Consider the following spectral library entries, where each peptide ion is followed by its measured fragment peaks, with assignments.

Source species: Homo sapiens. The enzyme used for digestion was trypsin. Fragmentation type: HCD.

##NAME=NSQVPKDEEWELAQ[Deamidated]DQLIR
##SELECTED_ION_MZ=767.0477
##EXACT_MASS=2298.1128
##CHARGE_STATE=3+
130.065	0.12
159.092	0.35 <Imm-W>
174.088	0.05 <a2>
175.119	0.38 <y1>
185.129	0.04 <internal-LA>
201.087	0.04 <internal-AQ[Deamidated]>
202.083	0.08 <b2>
216.098	0.03 <internal-SQ>
288.204	0.28 <y2>
312.131	0.06 <b3-18>
313.115	0.06 <b3-17>
316.131	0.08 <internal-EW>
330.141	0.37 <b3>
401.216	0.04 <a4>
401.288	0.15 <y3>
411.201	0.04 <b4-18>
412.186	0.06 <b4-17>
422.734	0.04 <y7^2+>
429.210	0.56 <b4>
479.274	0.13 <y8^2+>
529.347	0.18 <y4>
543.793	0.04 <y9^2+>
593.284	0.06
599.269	0.11 <internal-PKDEE>
607.280	0.11 <b10^2+>
636.833	0.07 <y10^2+>
644.374	0.41 <y5>
657.806	0.07
662.799	0.05 <b11-18^2+>
663.292	0.11 <b11-17^2+>
671.800	0.45 <b11^2+>
719.332	0.04 <b12-18^2+>
719.835	0.05 <b12-17^2+>
728.340	0.16 <b12^2+>
755.394	0.05
761.706	0.04
763.859	0.12 <b13^2+>
772.433	0.11
773.418	0.77 <y6>
785.345	0.22 <internal-PKDEEW>
826.438	0.04 <y7-18>
827.438	0.04
828.391	0.05 <b14^2+>
843.467	0.14
844.455	1.00 <y7>
886.405	0.05
914.389	0.36
926.961	0.05 <y15-18^2+>
935.473	0.05
935.965	0.28 <y15^2+>
949.923	0.05 <b16^2+>
956.555	0.06
957.540	0.47 <y8>
985.499	0.11 <y16^2+>
1006.463	0.06 <b17^2+>
1006.971	0.09 <b17^2+ M+1>
1013.466	0.05
1027.474	0.36 <b9>
1041.518	0.04
1049.538	0.05 <y17^2+>
1086.583	0.17 <y9>
1098.514	0.09
1213.541	0.09 <b10>
1342.594	0.17 <b11>
$$$$
How sure: 0.99

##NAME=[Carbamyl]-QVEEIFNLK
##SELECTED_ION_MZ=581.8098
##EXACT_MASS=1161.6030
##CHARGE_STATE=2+
84.045	0.45 <Imm-E-18>
84.082	0.19 <Imm-K-17>
86.097	0.51 <Imm-L/I>
101.072	0.28 <Imm-Q>
102.056	0.13 <Imm-E>
110.072	0.07
120.081	0.28 <Imm-F>
127.050	0.03
129.066	0.11
129.103	0.27 <y1-18>
130.066	0.03
130.086	0.11 <y1-17>
131.082	0.03
136.076	0.08
143.118	0.03
144.077	0.41 <a1>
147.113	0.24 <y1>
155.045	0.03
157.097	0.12
159.092	0.03
167.082	0.12
172.072	1.00 <b1>
175.120	0.12
183.113	0.09
185.092	0.17
197.129	0.03
200.140	0.10
201.123	0.04 <internal-VE-28>
209.092	0.26
215.139	0.03
216.135	0.03
226.119	0.43
229.118	0.08 <internal-VE>
232.139	0.04
234.146	0.06
242.186	0.03 <y2-18>
254.114	0.17 <b2-17>
259.093	0.08 <internal-EE>
260.198	0.13 <y2>
262.119	0.18 <internal-FN>
271.139	0.13 <b2>
280.165	0.07
298.176	0.03
345.178	0.04
355.163	0.03
357.214	0.08 <y3-17>
358.162	0.09 <internal-VEE>
363.186	0.03
372.178	0.03 <internal-EEI>
374.241	0.15 <y3>
375.203	0.15 <internal-IFN>
383.156	0.08 <b3-17>
416.262	0.03
462.254	0.04
521.308	0.24 <y4>
609.321	0.04
633.286	0.03
634.391	0.13 <y5>
659.345	0.04
763.437	0.14 <y6>
866.417	0.04
892.476	0.12 <y7>
991.534	0.08 <y8>
1066.536	0.03
$$$$
How sure: 0.99

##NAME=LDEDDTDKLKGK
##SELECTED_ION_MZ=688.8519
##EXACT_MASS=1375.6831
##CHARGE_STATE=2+
121.763	0.03
129.096	0.03
129.103	0.48 <y1-18>
130.087	0.03 <y1-17>
147.113	0.08 <y1>
147.320	0.03
157.136	0.05
171.232	0.03
181.062	0.03
183.114	0.20
186.125	0.12 <y2-18>
187.109	0.08 <y2-17>
193.498	0.04
201.125	0.34 <a2>
204.135	1.00 <y2>
217.081	0.05 <internal-DT>
229.120	0.70 <b2>
245.077	0.26 <internal-DE>
265.117	0.04
288.392	0.04
314.221	0.06 <y3-18>
332.107	0.07
332.231	0.44 <y3>
358.163	0.21 <b3>
360.105	0.08 <internal-DED>
443.145	0.05
445.315	0.22 <y4>
465.014	0.05
473.188	0.20 <b4>
493.048	0.05
510.276	0.10 <y9^2+>
556.789	0.08
557.292	0.08
565.791	0.33 <y10-18^2+>
566.293	0.34 <y10-17^2+>
573.410	0.44 <y5>
574.798	0.67 <y10^2+>
576.176	0.06
623.305	0.07 <y11-18^2+>
632.309	0.61 <y11^2+>
649.340	0.06
679.843	0.53 <prec-18^2+>
788.428	0.06
789.493	0.26 <y7>
804.291	0.18 <b7>
904.514	0.32 <y8>
932.401	0.09 <b8>
1003.490	0.07
1019.546	0.28 <y9>
1020.536	0.23
1045.458	0.11 <b9>
1046.480	0.11
1148.576	0.23 <y10>
1149.586	0.26 <y10 M+1>
1173.580	0.22 <b10>
1263.610	0.11 <y11>
$$$$
How sure: 0.99